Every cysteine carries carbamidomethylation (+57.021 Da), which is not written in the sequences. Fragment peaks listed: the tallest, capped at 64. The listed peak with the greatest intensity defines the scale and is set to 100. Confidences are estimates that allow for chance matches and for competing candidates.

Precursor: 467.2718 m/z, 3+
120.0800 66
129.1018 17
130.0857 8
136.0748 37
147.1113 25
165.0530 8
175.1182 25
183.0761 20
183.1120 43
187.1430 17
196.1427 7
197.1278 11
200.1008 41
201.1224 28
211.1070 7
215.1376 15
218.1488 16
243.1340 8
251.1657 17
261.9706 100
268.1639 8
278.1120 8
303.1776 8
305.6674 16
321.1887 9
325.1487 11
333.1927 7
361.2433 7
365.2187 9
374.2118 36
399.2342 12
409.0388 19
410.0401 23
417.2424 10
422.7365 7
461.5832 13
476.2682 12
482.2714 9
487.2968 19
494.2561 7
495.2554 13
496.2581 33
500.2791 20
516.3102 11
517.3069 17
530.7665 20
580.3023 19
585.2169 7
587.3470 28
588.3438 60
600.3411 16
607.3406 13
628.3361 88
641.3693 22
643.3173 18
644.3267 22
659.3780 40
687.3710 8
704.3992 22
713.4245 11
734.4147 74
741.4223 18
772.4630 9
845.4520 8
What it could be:
#1 RIETQIATLAQR	99%
Chemical formula: C59H106N20O19; Monoisotopic mass: 1398.7943 Da; Mass error: -0.5 ppm; Intensity explained: 31%; Bonds covered: 9 of 11; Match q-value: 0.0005; Organism: Caenorhabditis elegans; Residues the ladder does not order: R1-E3
Marked peaks: y1 +R = 175.12, y2 +Q = 303.18, y3 +A = 374.21, y4 +L = 487.30, y5 +T = 588.34, y6 +A = 659.38, y7 +I = 772.46, b3 +RIE = 399.23, b4 +T = 500.28, b5 +Q = 628.34, b6 +I = 741.42, y6-18 = 641.37, y6-18^2 = 321.19, b4-18 = 482.27, b5-18^2 = 305.67, a5 = 600.34, a6 = 713.42

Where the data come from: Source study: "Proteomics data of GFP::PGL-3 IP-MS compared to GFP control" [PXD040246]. Sample origin: Caenorhabditis elegans. Recorded for this sample: material: embryos; treatment: heat stress (26 °C); extract: GFP-Trap immunoprecipitation. Protein digestion was performed with trypsin. Fragmentation by HCD; spectra measured on Orbitrap Exploris 480.